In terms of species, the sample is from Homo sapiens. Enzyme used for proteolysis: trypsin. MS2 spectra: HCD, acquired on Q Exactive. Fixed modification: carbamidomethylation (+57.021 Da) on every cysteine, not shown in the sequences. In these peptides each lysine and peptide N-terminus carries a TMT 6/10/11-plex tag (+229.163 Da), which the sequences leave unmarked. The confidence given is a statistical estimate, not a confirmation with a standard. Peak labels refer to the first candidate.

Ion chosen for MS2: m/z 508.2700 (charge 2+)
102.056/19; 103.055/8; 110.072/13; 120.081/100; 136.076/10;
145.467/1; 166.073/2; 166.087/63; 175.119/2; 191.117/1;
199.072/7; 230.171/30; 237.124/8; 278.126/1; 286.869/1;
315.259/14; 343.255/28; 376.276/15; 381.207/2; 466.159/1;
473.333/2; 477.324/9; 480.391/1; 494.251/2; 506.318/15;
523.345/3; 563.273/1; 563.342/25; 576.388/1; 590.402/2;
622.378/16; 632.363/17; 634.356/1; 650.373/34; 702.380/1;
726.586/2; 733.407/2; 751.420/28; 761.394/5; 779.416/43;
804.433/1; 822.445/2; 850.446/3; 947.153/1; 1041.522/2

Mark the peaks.
166.087 (y1) | 237.124 (y2) | 343.255 (b1) | 506.318 (b2) | 563.342 (b3) | 650.373 (b4) | 779.416 (b5) | 850.446 (b6) | 632.363 (b4-H2O) | 315.259 (a1) | 622.378 (a4) | 751.420 (a5) | 102.056 (imm(E)) | 120.081 (imm(F)) | 136.076 (imm(Y)) | 230.171 (tag ion)

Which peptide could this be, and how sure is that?
LYGSEAF
Confidence in the match: very strong
Alternatives: -